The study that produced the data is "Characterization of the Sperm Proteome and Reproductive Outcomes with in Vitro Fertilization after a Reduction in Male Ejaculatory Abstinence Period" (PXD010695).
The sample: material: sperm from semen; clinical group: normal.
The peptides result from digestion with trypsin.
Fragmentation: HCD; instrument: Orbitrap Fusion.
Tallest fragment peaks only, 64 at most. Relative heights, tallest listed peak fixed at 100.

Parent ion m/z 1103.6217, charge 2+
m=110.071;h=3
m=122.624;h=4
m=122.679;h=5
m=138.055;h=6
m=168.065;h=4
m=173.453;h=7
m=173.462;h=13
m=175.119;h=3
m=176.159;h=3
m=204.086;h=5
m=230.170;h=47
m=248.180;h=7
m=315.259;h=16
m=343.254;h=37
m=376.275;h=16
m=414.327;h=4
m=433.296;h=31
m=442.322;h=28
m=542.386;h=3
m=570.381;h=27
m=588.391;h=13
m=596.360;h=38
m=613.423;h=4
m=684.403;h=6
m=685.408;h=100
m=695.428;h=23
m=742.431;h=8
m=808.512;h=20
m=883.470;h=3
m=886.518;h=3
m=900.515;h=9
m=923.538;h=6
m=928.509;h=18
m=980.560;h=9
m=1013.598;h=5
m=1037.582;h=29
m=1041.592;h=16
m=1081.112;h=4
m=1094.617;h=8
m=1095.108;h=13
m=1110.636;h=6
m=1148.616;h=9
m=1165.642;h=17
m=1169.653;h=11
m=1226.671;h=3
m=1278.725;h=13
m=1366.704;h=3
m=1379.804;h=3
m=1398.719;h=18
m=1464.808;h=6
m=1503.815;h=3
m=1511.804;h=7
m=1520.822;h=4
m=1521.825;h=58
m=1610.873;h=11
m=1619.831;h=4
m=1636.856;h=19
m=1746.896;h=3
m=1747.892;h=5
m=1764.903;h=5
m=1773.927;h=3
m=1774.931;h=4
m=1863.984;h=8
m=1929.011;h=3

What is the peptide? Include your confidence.
(+229.16)-IVQN(+0.98)GWIQGGDIVYGK(+229.16), 99%

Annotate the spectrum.
230.17 (intact tag), 315.26 (a1), 343.25 (b1), 376.28 (y1), 414.33 (a2), 433.30 (y2), 442.32 (b2), 542.39 (a3), 570.38 (b3), 596.36 (y3), 685.41 (b4), 695.43 (y4), 742.43 (b5), 808.51 (y5), 900.52 (a6), 923.54 (y6), 928.51 (b6), 980.56 (y7), 1013.60 (a7), 1037.58 (y8), 1041.59 (b7), 1094.62 (parent-H2O++), 1095.11 (parent-NH3++), 1148.62 (y9-NH3), 1165.64 (y9), 1169.65 (b8), 1226.67 (b9), 1278.73 (y10), 1398.72 (b11), 1464.81 (y11), 1503.82 (y12-H2O), 1511.80 (b12), 1521.83 (y12), 1610.87 (b13), 1619.83 (y13-NH3), 1636.86 (y13), 1746.90 (y14-H2O), 1747.89 (y14-NH3), 1764.90 (y14), 1773.93 (b14), 1774.93 (b14 iso1), 1863.98 (y15)

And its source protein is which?
Probable inactive peptidyl-prolyl cis-trans isomerase-like 6 (PPIL6, Q8IXY8), residues 201 to 216.

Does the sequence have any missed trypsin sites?
None.

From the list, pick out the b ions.
b1, b2, b3, b4, b5, b6, b7, b8, b9, b11, b12, b13 and b14.